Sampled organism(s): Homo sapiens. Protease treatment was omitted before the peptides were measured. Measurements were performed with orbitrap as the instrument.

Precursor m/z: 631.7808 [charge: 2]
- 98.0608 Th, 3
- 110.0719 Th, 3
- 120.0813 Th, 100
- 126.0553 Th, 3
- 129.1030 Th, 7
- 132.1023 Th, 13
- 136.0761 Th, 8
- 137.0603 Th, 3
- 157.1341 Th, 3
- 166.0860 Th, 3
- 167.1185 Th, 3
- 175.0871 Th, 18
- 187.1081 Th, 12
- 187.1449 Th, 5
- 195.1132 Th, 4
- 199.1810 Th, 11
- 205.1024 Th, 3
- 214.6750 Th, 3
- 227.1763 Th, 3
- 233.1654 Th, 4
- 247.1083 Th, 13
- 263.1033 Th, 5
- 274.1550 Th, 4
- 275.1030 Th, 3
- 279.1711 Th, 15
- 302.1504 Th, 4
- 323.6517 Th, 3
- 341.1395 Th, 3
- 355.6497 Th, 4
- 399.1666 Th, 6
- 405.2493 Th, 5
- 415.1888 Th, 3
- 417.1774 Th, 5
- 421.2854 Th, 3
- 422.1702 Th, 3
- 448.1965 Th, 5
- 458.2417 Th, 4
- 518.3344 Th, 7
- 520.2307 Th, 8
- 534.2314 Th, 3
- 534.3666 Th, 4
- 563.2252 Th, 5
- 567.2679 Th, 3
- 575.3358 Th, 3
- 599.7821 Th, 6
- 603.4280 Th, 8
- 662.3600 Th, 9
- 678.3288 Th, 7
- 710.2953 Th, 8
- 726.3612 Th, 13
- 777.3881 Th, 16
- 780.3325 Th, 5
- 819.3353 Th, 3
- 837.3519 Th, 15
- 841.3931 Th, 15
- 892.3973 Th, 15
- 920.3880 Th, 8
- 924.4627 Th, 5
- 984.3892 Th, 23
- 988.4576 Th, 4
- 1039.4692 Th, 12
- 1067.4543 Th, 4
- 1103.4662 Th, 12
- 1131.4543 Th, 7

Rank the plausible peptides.
(pyro)-QYFDSRGM(ox)FI, probability 99%

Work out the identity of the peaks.
- y1, 132.10
- y2, 279.17
- y6, 726.36
- y7, 841.39
- y8, 988.46
- b2, 275.10
- b3, 422.17
- b6, 780.33
- b7, 837.35
- b8, 984.39
- b9, 1131.45
- y6-CH4SO, 662.36
- y7-CH4SO, 777.39
- y8-CH4SO, 924.46
- b7-H2O, 819.34
- b8-CH4SO, 920.39
- b9-CH4SO, 1067.45
- a2, 247.11
- a9, 1103.47
- precursor-CH4SO^2+, 599.78
- internal FD, 263.10
- internal SRGM(ox), 448.20
- immonium F, 120.08
- immonium Y, 136.08

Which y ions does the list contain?
y1, y2, y6, y7 and y8.